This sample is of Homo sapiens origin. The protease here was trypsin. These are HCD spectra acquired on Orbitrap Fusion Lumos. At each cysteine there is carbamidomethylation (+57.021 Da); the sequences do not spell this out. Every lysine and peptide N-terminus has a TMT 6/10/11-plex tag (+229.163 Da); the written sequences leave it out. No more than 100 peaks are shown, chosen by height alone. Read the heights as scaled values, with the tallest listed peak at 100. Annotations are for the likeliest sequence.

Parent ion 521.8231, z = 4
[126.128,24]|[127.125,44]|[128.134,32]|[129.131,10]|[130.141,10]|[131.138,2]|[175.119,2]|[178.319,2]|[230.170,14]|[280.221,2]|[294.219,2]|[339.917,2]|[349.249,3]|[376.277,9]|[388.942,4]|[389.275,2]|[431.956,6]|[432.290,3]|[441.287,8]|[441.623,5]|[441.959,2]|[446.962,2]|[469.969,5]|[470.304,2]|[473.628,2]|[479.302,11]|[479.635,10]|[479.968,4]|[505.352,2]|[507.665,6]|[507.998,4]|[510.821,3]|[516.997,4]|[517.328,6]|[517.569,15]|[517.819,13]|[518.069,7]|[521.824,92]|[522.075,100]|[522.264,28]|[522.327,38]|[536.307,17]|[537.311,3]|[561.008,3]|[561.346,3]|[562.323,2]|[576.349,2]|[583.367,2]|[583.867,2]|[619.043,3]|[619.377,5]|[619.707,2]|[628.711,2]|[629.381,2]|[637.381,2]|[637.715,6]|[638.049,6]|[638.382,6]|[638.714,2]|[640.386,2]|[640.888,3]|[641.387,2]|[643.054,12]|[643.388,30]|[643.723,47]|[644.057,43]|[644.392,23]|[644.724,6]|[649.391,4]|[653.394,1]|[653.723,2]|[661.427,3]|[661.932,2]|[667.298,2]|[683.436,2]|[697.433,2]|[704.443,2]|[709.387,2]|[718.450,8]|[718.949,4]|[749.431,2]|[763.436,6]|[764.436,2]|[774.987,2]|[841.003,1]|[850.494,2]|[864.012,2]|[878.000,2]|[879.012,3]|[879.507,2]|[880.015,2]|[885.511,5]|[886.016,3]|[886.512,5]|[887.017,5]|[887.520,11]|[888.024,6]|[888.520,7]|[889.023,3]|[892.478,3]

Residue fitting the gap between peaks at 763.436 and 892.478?
The peaks are 129.042 apart, matching glutamate (E) with residue mass 129.043.

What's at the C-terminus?
Lysine (K)

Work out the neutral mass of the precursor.
2083.263 Da, the result of (m/z minus 1.00728) times 4.

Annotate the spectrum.
376.277 = y1+, 536.307 = y2+, 649.391 = y3+, 763.436 = y4+, 892.478 = y5+, 749.431 = y8++, 294.219 = b1++, 349.249 = b3+++, 661.427 = b5++, 441.287 = b5+++, 718.450 = b6++, 479.302 = b6+++, 774.987 = b7++, 516.997 = b7+++, 517.569 = parent-NH3++++, 521.824 = parent++++, 230.170 = whole tag, 126.128 = tag reporter, 127.125 = tag reporter, 128.134 = tag reporter, 129.131 = tag reporter, 130.141 = tag reporter, 131.138 = tag reporter, 441.623 = b5+++ isotope, 441.959 = b5+++ 2nd isotope, 479.635 = b6+++ isotope, 479.968 = b6+++ 2nd isotope, 517.328 = b7+++ isotope, 517.819 = parent-NH3++++ isotope, 518.069 = parent-NH3++++ 2nd isotope, 522.075 = parent++++ isotope, 522.327 = parent++++ 2nd isotope, 537.311 = y2+ isotope, 661.932 = b5++ isotope, 718.949 = b6++ isotope, 764.436 = y4+ isotope

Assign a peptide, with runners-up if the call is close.
KTKFENLCK
Reliability: 0.99
Other possibilities: none

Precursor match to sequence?
Calculation gives m/z 521.8232, hence an error of -0.1 ppm.

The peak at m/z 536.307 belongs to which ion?
Ion: y2+. m/z: 536.307. Corresponds to the last 2 residues (CK), charge 1+.